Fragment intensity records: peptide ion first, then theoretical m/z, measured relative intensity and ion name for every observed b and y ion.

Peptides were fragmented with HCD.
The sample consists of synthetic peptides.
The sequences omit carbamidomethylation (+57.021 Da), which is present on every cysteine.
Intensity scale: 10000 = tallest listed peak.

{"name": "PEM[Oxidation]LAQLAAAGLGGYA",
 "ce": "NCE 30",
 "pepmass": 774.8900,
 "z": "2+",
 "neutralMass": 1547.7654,
 "masses": [227.103, 253.118, 310.140, 367.161, 374.138, 480.245, 487.222, 537.267, 558.259, 608.304, 679.341, 686.318, 750.378, 799.402, 863.462, 870.439, 941.476, 991.521, 1012.513, 1069.535, 1182.619, 1239.640, 1296.662],
 "heights": [1182, 10000, 1936, 3226, 7312, 1936, 4945, 3118, 6021, 3979, 2472, 7097, 1075, 5696, 645, 6021, 4837, 215, 2795, 7312, 753, 323, 1613],
 "ion": ["b2", "y2", "y3", "y4", "b3", "y5", "b4", "y6", "b5", "y7", "y8", "b6", "y9", "b7", "y10", "b8", "b9", "y11", "b10", "b11", "b12", "b13", "b14"]}

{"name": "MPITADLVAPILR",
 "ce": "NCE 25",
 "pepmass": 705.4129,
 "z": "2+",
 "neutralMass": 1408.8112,
 "masses": [175.119, 229.101, 288.203, 342.185, 443.232, 498.340, 514.269, 569.377, 591.366, 629.296, 639.893, 668.445, 742.380, 781.529, 841.449, 896.556, 912.486, 967.594, 1068.641, 1181.725, 1235.707, 1278.778],
 "heights": [600, 1700, 300, 6401, 2300, 4500, 1700, 7100, 500, 2400, 8198, 6499, 1801, 3301, 1899, 6201, 1300, 5298, 10000, 2800, 100, 900],
 "ion": ["y1", "b2", "y2", "b3", "b4", "y4", "b5", "y5", "y11^2", "b6", "y12^2", "y6", "b7", "y7", "b8", "y8", "b9", "y9", "y10", "y11", "b12", "y12"]}

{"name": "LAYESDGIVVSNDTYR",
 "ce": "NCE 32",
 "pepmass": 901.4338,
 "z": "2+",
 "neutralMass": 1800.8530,
 "masses": [175.119, 185.128, 338.182, 348.192, 439.230, 477.234, 554.257, 564.266, 668.300, 679.293, 736.315, 755.332, 849.399, 854.400, 948.467, 953.469, 1066.553, 1123.574, 1238.601, 1325.633, 1454.676, 1617.739, 1688.776],
 "heights": [800, 1700, 400, 1500, 1801, 600, 500, 200, 1000, 200, 1000, 6001, 400, 6699, 200, 10000, 1200, 3999, 2200, 4199, 1500, 600, 200],
 "ion": ["y1", "b2", "y2", "b3", "y3", "b4", "y4", "b5", "y5", "b6", "b7", "y6", "b8", "y7", "b9", "y8", "y9", "y10", "y11", "y12", "y13", "y14", "y15"]}

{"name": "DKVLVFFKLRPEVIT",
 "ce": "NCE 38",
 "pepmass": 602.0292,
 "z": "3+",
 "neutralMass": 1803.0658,
 "masses": [120.066, 233.150, 244.129, 343.198, 456.282, 478.300, 551.835, 555.350, 558.313, 623.887, 625.369, 672.414, 674.903, 702.419, 714.414, 736.935, 780.979, 786.469, 827.499, 849.487, 955.594, 1102.662, 1246.767, 1249.730],
 "heights": [10000, 2400, 5498, 5601, 3101, 300, 600, 2500, 300, 700, 500, 400, 300, 900, 900, 5601, 400, 1600, 2500, 300, 3000, 2500, 400, 900],
 "ion": ["y1", "y2", "b2", "b3", "b4", "y8^2", "y9^2", "b5", "y5", "b10^2", "y10^2", "b11^2", "y11^2", "b6", "y6", "b12^2", "y13^2", "b13^2", "y7", "b7", "y8", "y9", "b10", "y10"]}

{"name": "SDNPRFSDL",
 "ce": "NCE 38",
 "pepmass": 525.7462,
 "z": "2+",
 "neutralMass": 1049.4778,
 "masses": [132.102, 203.066, 247.129, 317.109, 367.695, 481.229, 570.263, 637.330, 717.331, 734.383, 804.363, 848.426, 919.390, 963.453],
 "heights": [2500, 3201, 1100, 200, 200, 200, 900, 1000, 3301, 10000, 500, 3899, 2600, 600],
 "ion": ["y1", "b2", "y2", "b3", "y6^2", "y4", "b5", "y5", "b6", "y6", "b7", "y7", "b8", "y8"]}

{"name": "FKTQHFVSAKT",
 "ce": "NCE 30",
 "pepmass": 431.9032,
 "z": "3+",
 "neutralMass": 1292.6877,
 "masses": [120.066, 248.160, 276.171, 319.198, 321.672, 395.206, 406.230, 444.740, 459.246, 488.256, 505.298, 509.769, 523.775, 573.817, 587.822, 642.336, 652.366, 789.425, 975.505, 1046.542],
 "heights": [10000, 2000, 1700, 400, 1400, 2000, 2700, 700, 2200, 1200, 2300, 2700, 500, 1899, 800, 2900, 1600, 1899, 300, 400],
 "ion": ["y1", "y2", "b2", "y3", "b5^2", "b6^2", "y4", "b7^2", "y8^2", "b8^2", "y5", "y9^2", "b9^2", "y10^2", "b10^2", "b5", "y6", "y7", "b8", "b9"]}

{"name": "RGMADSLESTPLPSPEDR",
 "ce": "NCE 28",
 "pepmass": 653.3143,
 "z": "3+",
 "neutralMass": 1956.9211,
 "masses": [175.119, 258.624, 290.146, 309.637, 350.667, 366.179, 407.209, 430.700, 455.735, 474.216, 506.259, 516.241, 531.234, 573.266, 603.273, 618.266, 700.326, 731.350, 813.410, 860.393, 910.463, 947.425, 1011.511, 1048.473, 1098.543, 1258.610],
 "heights": [600, 200, 200, 200, 3101, 500, 200, 1400, 1400, 200, 400, 1899, 500, 200, 500, 1801, 10000, 3000, 700, 2700, 9102, 900, 200, 3301, 400, 800],
 "ion": ["y1", "y4^2", "y2", "b6^2", "y6^2", "b7^2", "y7^2", "b8^2", "y8^2", "b9^2", "y9^2", "y4", "b5", "b11^2", "y5", "b6", "y6", "b7", "y7", "b8", "y8", "b9", "y9", "b10", "y10", "b12"]}

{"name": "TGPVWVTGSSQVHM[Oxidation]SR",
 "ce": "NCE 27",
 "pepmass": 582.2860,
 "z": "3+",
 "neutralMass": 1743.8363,
 "masses": [159.076, 256.129, 262.151, 355.198, 409.186, 430.706, 474.222, 502.733, 541.277, 546.245, 553.256, 602.791, 640.345, 645.314, 695.830, 745.364, 773.372, 793.891, 822.402, 860.404, 947.436, 1004.458, 1105.505],
 "heights": [400, 1000, 100, 1000, 300, 200, 400, 1899, 900, 900, 5498, 6001, 500, 600, 10000, 1200, 300, 1000, 500, 400, 100, 600, 1300],
 "ion": ["b2", "b3", "y2", "b4", "y3", "y7^2", "y8^2", "y9^2", "b5", "y4", "y10^2", "y11^2", "b6", "y5", "y12^2", "y13^2", "y6", "y14^2", "y15^2", "y7", "y8", "y9", "y10"]}

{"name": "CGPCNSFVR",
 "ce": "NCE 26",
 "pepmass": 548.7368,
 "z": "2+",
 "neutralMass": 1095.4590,
 "masses": [175.119, 218.059, 274.187, 315.112, 421.256, 440.211, 468.721, 475.143, 508.288, 622.331, 782.361, 879.414, 936.436],
 "heights": [1400, 1801, 600, 900, 900, 10000, 1899, 400, 1500, 1899, 1400, 4800, 1400],
 "ion": ["y1", "b2", "y2", "b3", "y3", "y7^2", "y8^2", "b4", "y4", "y5", "y6", "y7", "y8"]}

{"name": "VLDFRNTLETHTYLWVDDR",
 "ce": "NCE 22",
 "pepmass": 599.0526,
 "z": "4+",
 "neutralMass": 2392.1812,
 "masses": [159.090, 175.119, 213.160, 252.624, 290.146, 345.664, 405.173, 423.727, 504.241, 630.656, 653.315, 663.844, 689.341, 690.321, 714.367, 717.836, 727.684, 765.378, 774.378, 795.899, 803.405, 852.441, 945.481, 966.468],
 "heights": [500, 100, 1200, 200, 600, 200, 700, 200, 900, 300, 200, 600, 1000, 600, 100, 500, 10000, 3301, 300, 600, 300, 1700, 600, 100],
 "ion": ["imm W", "y1", "b2", "y4^2", "y2", "y5^2", "y3", "b7^2", "y4", "b15^3", "y10^2", "b11^2", "y16^3", "y5", "b12^2", "y11^2", "y17^3", "y18^3", "y12^2", "b13^2", "y6", "b14^2", "b15^2", "y7"]}

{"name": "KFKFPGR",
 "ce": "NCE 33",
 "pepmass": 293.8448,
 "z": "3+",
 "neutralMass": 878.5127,
 "masses": [165.100, 175.119, 232.140, 276.171, 302.682, 329.193, 404.266, 476.262, 604.357],
 "heights": [1899, 4299, 4500, 2100, 200, 10000, 200, 3899, 600],
 "ion": ["y3^2", "y1", "y2", "b2", "y5^2", "y3", "b3", "y4", "y5"]}

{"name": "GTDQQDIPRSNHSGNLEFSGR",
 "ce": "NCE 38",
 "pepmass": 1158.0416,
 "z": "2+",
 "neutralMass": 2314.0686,
 "masses": [175.119, 232.140, 319.172, 402.162, 466.241, 530.221, 595.283, 645.247, 708.367, 758.332, 779.379, 804.362, 835.922, 879.432, 893.435, 925.425, 957.464, 966.464, 1021.494, 1070.986, 1079.007, 1103.523, 1212.560, 1217.566, 1304.598, 1349.619],
 "heights": [1035, 230, 345, 575, 2299, 230, 575, 690, 345, 230, 2413, 230, 10000, 690, 230, 230, 345, 1265, 4712, 230, 230, 690, 230, 575, 690, 345],
 "ion": ["y1", "y2", "y3", "b4", "y4", "b5", "y5", "b6", "y6", "b7", "y14^2", "b15^2", "y15^2", "y8", "y16^2", "b17^2", "y17^2", "y9", "y18^2", "b20^2", "y19^2", "y10", "b11", "y11", "y12", "b12"]}